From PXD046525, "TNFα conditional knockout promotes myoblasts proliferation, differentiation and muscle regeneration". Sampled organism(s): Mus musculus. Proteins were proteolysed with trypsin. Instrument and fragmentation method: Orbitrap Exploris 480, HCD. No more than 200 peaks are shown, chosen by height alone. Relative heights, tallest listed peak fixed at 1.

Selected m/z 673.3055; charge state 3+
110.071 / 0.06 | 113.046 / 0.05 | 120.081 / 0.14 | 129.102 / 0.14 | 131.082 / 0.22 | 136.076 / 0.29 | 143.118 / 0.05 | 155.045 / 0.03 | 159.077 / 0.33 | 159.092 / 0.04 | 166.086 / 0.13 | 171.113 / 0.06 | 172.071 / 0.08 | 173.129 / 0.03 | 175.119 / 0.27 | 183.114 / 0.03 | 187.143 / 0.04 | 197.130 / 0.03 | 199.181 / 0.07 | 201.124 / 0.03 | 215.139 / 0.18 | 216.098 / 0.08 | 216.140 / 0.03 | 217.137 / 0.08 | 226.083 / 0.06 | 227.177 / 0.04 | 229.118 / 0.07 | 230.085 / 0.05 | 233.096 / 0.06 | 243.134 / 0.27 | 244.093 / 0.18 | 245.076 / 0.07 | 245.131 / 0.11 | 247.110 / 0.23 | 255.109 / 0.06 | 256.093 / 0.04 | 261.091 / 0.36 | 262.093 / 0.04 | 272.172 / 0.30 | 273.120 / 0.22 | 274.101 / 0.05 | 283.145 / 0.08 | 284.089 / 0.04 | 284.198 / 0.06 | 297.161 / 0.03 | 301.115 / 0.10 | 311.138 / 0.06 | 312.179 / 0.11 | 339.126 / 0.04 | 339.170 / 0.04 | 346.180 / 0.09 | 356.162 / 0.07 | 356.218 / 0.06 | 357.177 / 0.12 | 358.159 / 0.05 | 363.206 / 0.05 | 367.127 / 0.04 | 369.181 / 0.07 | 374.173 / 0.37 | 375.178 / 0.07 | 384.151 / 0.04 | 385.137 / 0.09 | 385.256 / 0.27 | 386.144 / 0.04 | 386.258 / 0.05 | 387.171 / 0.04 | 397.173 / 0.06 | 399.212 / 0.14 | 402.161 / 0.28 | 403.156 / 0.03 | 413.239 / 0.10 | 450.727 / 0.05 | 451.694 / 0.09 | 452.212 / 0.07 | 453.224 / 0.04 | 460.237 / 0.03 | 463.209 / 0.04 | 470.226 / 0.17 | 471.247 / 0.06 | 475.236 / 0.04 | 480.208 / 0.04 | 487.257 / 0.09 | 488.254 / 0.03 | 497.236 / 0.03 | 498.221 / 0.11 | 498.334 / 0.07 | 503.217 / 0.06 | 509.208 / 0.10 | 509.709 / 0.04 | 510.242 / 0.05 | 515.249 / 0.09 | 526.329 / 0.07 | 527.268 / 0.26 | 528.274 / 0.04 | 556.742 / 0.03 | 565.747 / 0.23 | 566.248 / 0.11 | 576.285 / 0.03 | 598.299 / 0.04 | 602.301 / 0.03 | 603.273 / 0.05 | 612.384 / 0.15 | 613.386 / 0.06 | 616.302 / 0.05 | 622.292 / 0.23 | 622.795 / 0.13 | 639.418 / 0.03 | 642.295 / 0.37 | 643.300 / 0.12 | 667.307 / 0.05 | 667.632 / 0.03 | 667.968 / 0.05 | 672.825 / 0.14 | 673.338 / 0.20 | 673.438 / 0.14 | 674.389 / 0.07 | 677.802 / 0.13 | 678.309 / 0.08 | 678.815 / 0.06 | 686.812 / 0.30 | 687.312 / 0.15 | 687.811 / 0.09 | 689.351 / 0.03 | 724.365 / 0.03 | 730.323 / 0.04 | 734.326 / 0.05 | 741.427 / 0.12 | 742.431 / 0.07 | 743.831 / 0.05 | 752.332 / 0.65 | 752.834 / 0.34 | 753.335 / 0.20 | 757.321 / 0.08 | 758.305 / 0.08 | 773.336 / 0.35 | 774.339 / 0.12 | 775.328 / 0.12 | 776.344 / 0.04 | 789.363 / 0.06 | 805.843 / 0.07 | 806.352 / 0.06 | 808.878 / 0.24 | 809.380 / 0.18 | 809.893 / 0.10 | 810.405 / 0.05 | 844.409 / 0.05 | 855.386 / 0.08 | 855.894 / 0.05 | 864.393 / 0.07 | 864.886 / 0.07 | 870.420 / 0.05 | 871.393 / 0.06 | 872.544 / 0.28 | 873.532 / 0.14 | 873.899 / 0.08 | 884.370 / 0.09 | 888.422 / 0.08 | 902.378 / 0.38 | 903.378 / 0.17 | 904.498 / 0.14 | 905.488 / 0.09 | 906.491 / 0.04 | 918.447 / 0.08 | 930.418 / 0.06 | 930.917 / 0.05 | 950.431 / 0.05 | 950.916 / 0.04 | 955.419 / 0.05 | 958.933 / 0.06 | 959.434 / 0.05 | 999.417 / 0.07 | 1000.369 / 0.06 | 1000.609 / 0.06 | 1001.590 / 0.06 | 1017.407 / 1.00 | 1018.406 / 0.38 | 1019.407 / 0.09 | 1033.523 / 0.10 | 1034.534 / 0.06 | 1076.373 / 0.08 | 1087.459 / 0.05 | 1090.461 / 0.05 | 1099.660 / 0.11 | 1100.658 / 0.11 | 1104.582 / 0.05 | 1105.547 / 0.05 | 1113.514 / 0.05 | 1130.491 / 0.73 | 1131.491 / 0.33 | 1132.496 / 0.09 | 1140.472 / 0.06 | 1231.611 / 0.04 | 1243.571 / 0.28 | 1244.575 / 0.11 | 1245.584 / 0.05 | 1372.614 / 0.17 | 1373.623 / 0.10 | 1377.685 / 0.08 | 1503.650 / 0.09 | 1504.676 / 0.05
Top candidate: TGNELMEILDEMDQSHR [99%]
Error: +3.3 ppm
Cleavages seen: 16 of 16
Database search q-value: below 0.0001
Source protein: Zinc finger TRAF-type-containing protein 1 (Zftraf1, P0DW87)
Location: 232-248
Species: Mus musculus
Precursor neutral mass: 2016.895 Da
Ion assignments: 110.071: imm H, 131.082: a_2, 159.077: b_2, 172.071: GN internal, 175.119: y_1, 199.181: IL-CO internal, 201.124: LD-CO internal, 215.139: EL-CO internal, 216.098: QS internal, 216.140: EL-CO internal M+1, 217.137: LM-CO internal, 226.083: NE-H2O internal, 227.177: IL internal, 229.118: LD internal, 233.096: ME-CO internal, 243.134: EL internal, 244.093: NE internal, 245.076: DE internal, 245.131: LM internal, 255.109: b_3-H2O, 256.093: b_3-NH3, 261.091: ME internal, 262.093: ME internal M+1, 273.120: b_3, 301.115: GNE internal, 312.179: y_2, 356.162: ELM-H2O internal, 356.218: EIL internal, 357.177: NEL internal, 358.159: LDE internal, 374.173: ELM internal, 375.178: ELM internal M+1, 384.151: b_4-H2O, 385.137: b_4-NH3, 386.144: b_4-NH3 M+1, 387.171: y_6 2+, 399.212: y_3, 402.161: b_4, 451.694: y_7 2+, 471.247: EILD internal, 487.257: LMEI internal, 497.236: b_5-H2O, 498.221: b_5-NH3, 503.217: ELME internal, 509.208: y_8 2+, 509.709: y_8 2+ M+1, 510.242: y_4-NH3, 515.249: b_5, 527.268: y_4, 528.274: y_4 M+1, 556.742: y_9-H2O 2+, 565.747: y_9 2+, 566.248: y_9 2+ M+1, 622.292: y_10 2+, 622.795: y_10 2+ M+1, 642.295: y_5, 643.300: y_5 M+1, 667.307: precursor-H2O 3+, 667.632: precursor-NH3 3+, 667.968: precursor-NH3 3+ M+1, 677.802: y_11-H2O 2+, 678.309: y_11-H2O 2+ M+1, 678.815: y_11-H2O 2+ M+2, 686.812: y_11 2+, 687.312: y_11 2+ M+1, 687.811: y_11 2+ M+2, 752.332: y_12 2+, 752.834: y_12 2+ M+1, 753.335: y_12 2+ M+2, 757.321: b_7-H2O, 758.305: b_7-NH3, 773.336: y_6, 774.339: y_6 M+1, 775.328: b_7, 808.878: y_13 2+, 809.380: y_13 2+ M+1, 864.393: y_14-H2O 2+, 871.393: b_8-NH3, 884.370: y_7-H2O, 888.422: b_8, 902.378: y_7, 903.378: y_7 M+1, 930.418: y_15 2+, 930.917: y_15 2+ M+1, 958.933: y_16 2+, 959.434: y_16 2+ M+1, 1000.369: y_8-NH3, 1017.407: y_8, 1018.406: y_8 M+1, 1019.407: y_8 M+2, 1130.491: y_9, 1131.491: y_9 M+1, 1132.496: y_9 M+2, 1243.571: y_10, 1244.575: y_10 M+1, 1245.584: y_10 M+2, 1372.614: y_11, 1373.623: y_11 M+1, 1503.650: y_12